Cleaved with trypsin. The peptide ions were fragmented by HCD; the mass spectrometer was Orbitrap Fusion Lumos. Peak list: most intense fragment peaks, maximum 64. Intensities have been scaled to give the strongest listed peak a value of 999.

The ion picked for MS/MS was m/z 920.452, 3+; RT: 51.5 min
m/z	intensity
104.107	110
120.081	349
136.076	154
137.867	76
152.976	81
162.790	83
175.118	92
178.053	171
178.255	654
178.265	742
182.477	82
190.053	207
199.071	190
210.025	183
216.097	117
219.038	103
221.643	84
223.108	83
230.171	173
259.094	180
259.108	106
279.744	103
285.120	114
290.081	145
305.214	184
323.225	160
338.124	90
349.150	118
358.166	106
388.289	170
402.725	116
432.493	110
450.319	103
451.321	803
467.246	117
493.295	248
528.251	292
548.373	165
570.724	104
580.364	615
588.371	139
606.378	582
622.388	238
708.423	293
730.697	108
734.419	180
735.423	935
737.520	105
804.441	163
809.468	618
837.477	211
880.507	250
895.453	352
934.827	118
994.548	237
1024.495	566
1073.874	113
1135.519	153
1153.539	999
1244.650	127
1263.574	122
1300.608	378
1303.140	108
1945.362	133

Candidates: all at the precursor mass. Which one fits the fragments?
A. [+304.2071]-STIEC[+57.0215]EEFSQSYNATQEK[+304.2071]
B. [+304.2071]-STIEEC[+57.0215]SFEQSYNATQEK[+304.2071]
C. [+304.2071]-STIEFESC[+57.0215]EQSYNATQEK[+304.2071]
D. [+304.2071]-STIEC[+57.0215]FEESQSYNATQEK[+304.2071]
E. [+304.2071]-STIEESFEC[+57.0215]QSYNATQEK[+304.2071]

A, sequence [+304.2071]-STIEC[+57.0215]EEFSQSYNATQEK[+304.2071]. Tally of matched b and y ions: 14 for A, 11 for B, 10 for C, 12 for D and 10 for E.

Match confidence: 0.99
Peak identities:
m/z 120.081: imm F
m/z 136.076: imm Y
m/z 216.097: SQ internal
m/z 259.094: EE internal
m/z 290.081: EC[+57.0215] internal
m/z 305.214: whole tag
m/z 349.150: YNA internal
m/z 451.321: y1
m/z 493.295: b2
m/z 580.364: y2
m/z 588.371: b3-H2O
m/z 606.378: b3
m/z 708.423: y3
m/z 735.423: b4
m/z 809.468: y4
m/z 880.507: y5
m/z 895.453: b5
m/z 994.548: y6
m/z 1024.495: b6
m/z 1135.519: b7-H2O
m/z 1153.539: b7
m/z 1244.650: y8
m/z 1300.608: b8